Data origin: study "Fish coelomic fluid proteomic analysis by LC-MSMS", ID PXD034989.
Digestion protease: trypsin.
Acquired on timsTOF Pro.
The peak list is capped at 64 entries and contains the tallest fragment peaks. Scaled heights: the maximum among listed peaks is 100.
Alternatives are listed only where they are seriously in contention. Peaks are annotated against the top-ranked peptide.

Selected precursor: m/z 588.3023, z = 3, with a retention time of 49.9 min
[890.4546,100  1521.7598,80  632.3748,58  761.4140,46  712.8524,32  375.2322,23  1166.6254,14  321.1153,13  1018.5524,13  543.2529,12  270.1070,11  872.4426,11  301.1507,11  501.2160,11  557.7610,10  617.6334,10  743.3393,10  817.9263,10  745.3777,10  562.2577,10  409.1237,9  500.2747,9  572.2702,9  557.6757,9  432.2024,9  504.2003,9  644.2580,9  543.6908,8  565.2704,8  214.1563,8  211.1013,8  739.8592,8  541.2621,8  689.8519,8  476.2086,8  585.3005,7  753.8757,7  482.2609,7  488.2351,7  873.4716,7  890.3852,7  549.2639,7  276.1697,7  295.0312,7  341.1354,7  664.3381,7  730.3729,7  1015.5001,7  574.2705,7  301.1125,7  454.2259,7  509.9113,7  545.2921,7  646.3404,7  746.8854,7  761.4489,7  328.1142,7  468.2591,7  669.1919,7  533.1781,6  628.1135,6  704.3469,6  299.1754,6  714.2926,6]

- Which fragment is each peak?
  y3 +LSR 375.2322
y6 +SAV 632.3748
y7 +E 761.4140
y8 +E 890.4546
y9 +K 1018.5524
y13^2 712.8524
y14 +P 1521.7598
y15^2 +L 817.9263
b4 454.2259
y8-18 872.4426
y12-18^2 646.3404
y13-17^2 704.3469
b10-17^2 557.7610
a2 214.1563
internal PDG 270.1070
internal FK 276.1697

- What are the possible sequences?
  QLPDGSFKEESAVLSR
Posterior probability: 0.99
Not ruled out: -